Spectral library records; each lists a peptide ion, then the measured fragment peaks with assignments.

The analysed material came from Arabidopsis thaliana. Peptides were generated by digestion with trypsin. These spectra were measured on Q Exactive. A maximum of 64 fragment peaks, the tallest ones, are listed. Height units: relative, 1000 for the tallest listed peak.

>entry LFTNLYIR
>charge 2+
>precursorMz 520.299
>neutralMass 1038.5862
       m/e  INTENSITY        ion
   120.081       1000     imm(F)
    86.097        998   imm(L/I)
   779.441        299        y6+
   233.165        286        a2+
   175.119        262        y1+
   136.076        193     imm(Y)
   299.062        166
    84.081        156
    72.082        144
   129.102        143
   439.227        130
   475.220        127
   110.072         97
   678.394         90        y5+
    84.045         81
   556.288         80
   216.098         78 internal TN
   451.264         73        y3+
   926.514         71        y7+
   167.055         69
   712.383         66
   483.730         63
   159.092         62
   198.088         58 internal TN-H2O
   261.160         45        b2+
   347.167         44
   564.353         43        y4+
   147.113         43
   329.182         43 internal TNL
   130.087         40
   288.203         38        y2+
   409.195         37
    74.061         35     imm(T)
   101.072         29
   158.092         24    y1-NH3+
   825.463         24
   170.092         21
   271.176         10    y2-NH3+
   102.056         10
   344.975         10
END
How sure: firm

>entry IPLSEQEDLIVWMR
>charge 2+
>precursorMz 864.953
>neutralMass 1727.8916
       m/e  INTENSITY        ion
  1405.679       1000       y11+
   183.149        905        a2+
   211.144        690        b2+
   120.081        457
   817.474        400        y6+
  1518.755        397       y12+
  1189.602        354        y9+
   492.238        350        y3+
   129.102        344
   932.504        343        y7+
   175.119        332        y1+
   591.307        312        y4+
   136.075        286
  1061.540        279        y8+
  1318.649        249       y10+
  1043.553        204
   298.176        199 internal PLS
   704.390        168        y5+
   159.092        156     imm(W)
   532.327        134
  1394.755        110
   427.219        107 internal PLSE
  1253.690        106
   201.123         92 internal LS
   808.420         81      y13++
   409.210         64
   233.165         59
  1172.588         59    y9-NH3+
   284.123         57
   306.159         53        y2+
   718.398         53
   298.138         52
   946.463         52
   342.205         48 internal DLI
   173.092         25
   185.091         25
  1615.833         25
   227.103         24
   355.162         24
   444.249         23
   912.422         23        b8+
   555.283         23
   328.186         23
END
How sure: firm